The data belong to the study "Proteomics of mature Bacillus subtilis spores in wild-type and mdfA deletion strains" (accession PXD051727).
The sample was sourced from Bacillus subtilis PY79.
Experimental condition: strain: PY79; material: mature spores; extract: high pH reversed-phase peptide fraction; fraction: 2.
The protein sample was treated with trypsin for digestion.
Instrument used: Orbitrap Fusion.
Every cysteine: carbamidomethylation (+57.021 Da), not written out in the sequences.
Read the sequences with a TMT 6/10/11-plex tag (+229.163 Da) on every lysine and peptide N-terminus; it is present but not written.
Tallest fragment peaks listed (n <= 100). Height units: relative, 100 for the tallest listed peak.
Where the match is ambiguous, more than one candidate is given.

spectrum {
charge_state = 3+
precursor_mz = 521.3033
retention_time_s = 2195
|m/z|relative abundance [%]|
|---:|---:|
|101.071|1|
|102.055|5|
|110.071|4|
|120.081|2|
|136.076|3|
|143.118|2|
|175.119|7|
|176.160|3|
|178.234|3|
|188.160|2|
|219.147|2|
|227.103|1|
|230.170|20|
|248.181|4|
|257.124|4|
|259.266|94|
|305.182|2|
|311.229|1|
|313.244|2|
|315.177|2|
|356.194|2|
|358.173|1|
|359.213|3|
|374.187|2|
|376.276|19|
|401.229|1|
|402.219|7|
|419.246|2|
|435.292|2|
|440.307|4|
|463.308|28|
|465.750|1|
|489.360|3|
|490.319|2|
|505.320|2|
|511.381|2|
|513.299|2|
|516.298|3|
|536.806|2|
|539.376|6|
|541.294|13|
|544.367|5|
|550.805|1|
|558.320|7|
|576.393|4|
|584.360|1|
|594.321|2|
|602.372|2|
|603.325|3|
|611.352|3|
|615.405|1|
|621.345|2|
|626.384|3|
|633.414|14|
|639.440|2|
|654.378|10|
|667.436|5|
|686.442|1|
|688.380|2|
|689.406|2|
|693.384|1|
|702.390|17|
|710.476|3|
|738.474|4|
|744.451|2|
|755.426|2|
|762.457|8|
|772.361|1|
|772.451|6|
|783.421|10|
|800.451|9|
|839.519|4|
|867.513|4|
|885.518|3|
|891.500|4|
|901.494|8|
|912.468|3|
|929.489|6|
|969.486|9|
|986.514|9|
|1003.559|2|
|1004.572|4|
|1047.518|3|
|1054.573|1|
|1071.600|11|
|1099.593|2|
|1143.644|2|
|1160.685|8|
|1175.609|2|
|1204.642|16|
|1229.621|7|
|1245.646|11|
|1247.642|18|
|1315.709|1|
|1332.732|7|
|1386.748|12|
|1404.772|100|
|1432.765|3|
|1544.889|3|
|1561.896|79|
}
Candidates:
* GDRLEEGISK - 99%
Modified residues: only the fixed ones
Elemental formula: C61[13C]8H118N16[15N]2O22
Calculated monoisotopic mass: 1560.8877 Da
Precursor mass error: +0.2 ppm
Intensity explained: 40%
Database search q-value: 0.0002
Measured neutral mass: 1560.888 Da
Residues whose order the peaks leave open: G1-D2
Explained peaks: 1561.896 -> precursor, 463.308 -> y2, 230.170 -> whole tag, 376.276 -> y1, 633.414 -> y4, 541.294 -> b3-17, 1071.600 -> a8, 654.378 -> b4-17, 783.421 -> b5-17, 969.486 -> b7-17, 986.514 -> b7, 800.451 -> b5, 762.457 -> y5, 901.494 -> a6, 1160.685 -> y8, 402.219 -> b2, 558.320 -> b3, 772.451 -> a5, 929.489 -> b6, 102.055 -> imm E, 576.393 -> y3, 891.500 -> y6, 912.468 -> b6-17, 744.451 -> y5-18, 1099.593 -> b8, 615.405 -> y4-18